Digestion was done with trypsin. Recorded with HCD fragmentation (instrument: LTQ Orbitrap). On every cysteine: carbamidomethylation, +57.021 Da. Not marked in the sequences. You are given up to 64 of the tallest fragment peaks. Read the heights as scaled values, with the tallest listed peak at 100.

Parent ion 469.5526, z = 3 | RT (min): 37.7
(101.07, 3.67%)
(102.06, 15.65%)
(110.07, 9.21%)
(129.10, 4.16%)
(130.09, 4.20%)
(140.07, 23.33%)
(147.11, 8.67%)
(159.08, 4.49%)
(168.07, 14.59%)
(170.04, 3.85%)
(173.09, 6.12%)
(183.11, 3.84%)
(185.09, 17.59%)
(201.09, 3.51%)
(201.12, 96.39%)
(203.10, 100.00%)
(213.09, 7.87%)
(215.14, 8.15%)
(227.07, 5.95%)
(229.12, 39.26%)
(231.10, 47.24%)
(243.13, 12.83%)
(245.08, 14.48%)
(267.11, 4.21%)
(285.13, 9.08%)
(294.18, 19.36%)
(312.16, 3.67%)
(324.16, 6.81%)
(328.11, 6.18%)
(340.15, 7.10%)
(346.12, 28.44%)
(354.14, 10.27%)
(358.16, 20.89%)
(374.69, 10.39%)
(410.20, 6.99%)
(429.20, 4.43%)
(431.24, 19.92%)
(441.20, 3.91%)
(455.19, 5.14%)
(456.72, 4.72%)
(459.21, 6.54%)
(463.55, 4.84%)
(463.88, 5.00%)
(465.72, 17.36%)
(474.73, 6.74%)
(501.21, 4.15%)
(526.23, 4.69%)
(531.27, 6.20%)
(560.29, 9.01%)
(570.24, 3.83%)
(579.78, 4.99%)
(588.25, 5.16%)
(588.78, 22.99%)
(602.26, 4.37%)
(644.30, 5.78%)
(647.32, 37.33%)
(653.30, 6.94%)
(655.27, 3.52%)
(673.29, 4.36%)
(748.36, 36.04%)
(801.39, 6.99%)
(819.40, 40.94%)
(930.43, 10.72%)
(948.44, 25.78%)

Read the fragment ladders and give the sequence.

Precursor: m/z 469.5526; charge: 3+; neutral mass: 1405.636 Da.

y fragments, read from the C-terminus, starting with one water and one proton (19.018):
y1 147.11: +128.09 = K
y2 294.18: +147.07 = F
y3 431.24: +137.06 = H
y4 560.29: +129.05 = E
y5 647.32: +87.03 = S
y6 748.36: +101.04 = T
y7 819.40: +71.04 = A
y8 948.44: +129.04 = E
From the final y ion to the full peptide (MH+): 458.20 = a gap that this step does not resolve

b fragments, read from the N-terminus, starting with one proton (1.007):
b2 231.10: +230.09 = maybe E + T, or M + V; order not shown
b3 346.12: +115.02 = D
b4 459.21: +113.09 = L/I
b5 588.25: +129.04 = E

That gives [230.09]DLEATSEHFK; these steps do not settle the rest. Mass does not tell L from I, so L stands for either.

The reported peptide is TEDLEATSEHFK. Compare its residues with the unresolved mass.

230.09 Da is TE, whose residues add up to 230.090.
Peptide mass: 1405.636 Da (calculated).

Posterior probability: 0.99
Peaks accounted for:
102.06	Imm-E
110.07	Imm-H
129.10	y1-H2O
130.09	y1-NH3
147.11	y1
173.09	internal AT
201.09	internal EA
201.12	internal DL-CO
203.10	a2
213.09	b2-H2O
215.14	internal LE-CO
227.07	internal ED-H2O
229.12	internal DL
231.10	b2
243.13	internal LE
245.08	internal ED
267.11	internal EH
285.13	internal HF
294.18	y2
324.16	y5++
328.11	b3-H2O
340.15	internal EDL-H2O
346.12	b3
354.14	internal SEH
358.16	internal EDL
374.69	y6++
410.20	y7++
429.20	internal DLEA
431.24	y3
441.20	b4-H2O
455.19	internal TSEH
459.21	b4
463.55	prec-H2O+++
463.88	prec-H2O+++ iso1
465.72	y8-H2O++
474.73	y8++
501.21	internal SEHF
531.27	y9++
560.29	y4
570.24	b5-H2O
579.78	y10-H2O++
588.25	b5
588.78	y10++
644.30	y11-H2O++
647.32	y5
653.30	y11++
748.36	y6
801.39	y7-H2O
819.40	y7
930.43	y8-H2O
948.44	y8